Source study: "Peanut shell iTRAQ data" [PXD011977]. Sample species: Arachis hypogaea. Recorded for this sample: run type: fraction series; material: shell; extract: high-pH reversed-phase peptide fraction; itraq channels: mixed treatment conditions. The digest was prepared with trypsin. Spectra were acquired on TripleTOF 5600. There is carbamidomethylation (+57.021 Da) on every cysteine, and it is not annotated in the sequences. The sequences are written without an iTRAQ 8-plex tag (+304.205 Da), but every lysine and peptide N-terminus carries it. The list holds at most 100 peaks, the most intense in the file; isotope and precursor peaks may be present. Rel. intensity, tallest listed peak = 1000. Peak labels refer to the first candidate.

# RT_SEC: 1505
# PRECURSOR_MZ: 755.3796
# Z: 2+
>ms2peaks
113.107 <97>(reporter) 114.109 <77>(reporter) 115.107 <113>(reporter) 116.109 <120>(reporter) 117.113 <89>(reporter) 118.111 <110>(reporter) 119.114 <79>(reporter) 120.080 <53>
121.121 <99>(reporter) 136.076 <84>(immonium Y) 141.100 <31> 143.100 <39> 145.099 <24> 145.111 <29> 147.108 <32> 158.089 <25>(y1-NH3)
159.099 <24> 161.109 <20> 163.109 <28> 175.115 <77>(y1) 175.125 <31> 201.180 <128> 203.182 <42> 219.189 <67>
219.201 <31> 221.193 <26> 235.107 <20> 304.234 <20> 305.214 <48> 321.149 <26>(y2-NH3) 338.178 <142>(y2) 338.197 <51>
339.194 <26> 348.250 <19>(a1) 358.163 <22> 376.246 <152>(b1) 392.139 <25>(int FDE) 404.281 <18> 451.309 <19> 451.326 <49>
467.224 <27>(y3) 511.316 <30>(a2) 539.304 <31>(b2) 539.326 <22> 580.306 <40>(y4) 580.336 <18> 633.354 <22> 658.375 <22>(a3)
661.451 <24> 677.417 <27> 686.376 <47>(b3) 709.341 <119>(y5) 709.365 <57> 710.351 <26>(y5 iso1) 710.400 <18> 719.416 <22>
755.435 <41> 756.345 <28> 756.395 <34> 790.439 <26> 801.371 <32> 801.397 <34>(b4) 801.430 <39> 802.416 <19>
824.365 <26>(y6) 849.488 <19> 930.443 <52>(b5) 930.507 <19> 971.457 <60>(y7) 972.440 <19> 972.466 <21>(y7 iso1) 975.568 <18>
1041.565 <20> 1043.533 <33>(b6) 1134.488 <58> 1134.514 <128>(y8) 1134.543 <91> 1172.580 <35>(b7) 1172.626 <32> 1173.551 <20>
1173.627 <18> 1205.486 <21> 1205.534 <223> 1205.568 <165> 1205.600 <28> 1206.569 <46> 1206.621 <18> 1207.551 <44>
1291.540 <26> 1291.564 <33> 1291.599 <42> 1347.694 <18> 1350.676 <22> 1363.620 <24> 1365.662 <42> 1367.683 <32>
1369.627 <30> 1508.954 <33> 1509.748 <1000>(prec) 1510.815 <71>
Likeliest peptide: AYFDELEYR
Estimated confidence: almost certain
Elemental formula: C63[13C]7H100N15[15N]O21
Calculated mass: 1508.7454 Da
Precursor mass error: -0.5 ppm
Share of listed intensity explained: 55%
Bonds covered: 8 of 8
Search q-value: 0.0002
Precursor neutral mass: 1508.745 Da